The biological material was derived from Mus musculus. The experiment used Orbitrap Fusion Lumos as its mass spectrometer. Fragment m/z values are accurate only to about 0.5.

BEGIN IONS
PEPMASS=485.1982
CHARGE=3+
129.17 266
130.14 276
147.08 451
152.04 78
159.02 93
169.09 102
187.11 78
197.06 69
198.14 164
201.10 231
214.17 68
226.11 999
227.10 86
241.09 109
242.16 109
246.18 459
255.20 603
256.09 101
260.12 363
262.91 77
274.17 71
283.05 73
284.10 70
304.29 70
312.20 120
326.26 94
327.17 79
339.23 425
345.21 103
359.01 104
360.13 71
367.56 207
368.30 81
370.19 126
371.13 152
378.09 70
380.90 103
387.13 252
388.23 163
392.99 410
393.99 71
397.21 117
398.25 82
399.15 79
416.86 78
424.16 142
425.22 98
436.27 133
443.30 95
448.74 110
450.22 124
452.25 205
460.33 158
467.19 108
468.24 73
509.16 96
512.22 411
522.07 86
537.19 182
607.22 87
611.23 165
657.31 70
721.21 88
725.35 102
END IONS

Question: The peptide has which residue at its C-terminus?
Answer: Lysine, written K.

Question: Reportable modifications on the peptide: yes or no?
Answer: Yes, phosphorylation on S1, phosphorylation on S4 and oxidation on M7.

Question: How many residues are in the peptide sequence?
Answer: Number of residues: 11.

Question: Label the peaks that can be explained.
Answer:
mz,ion
147.08,y1
246.18,y2
345.21,y3
460.33,y4
607.22,y5
304.29,y5 2+
721.21,y6
424.16,b6 2+
443.30,y4-NH3
226.11,b2-H3PO4
522.07,b4-H3PO4
448.74,b7-H3PO4 2+

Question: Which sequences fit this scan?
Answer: S[+79.9663]RES[+79.9663]LNM[+15.9949]DVVK - 0.99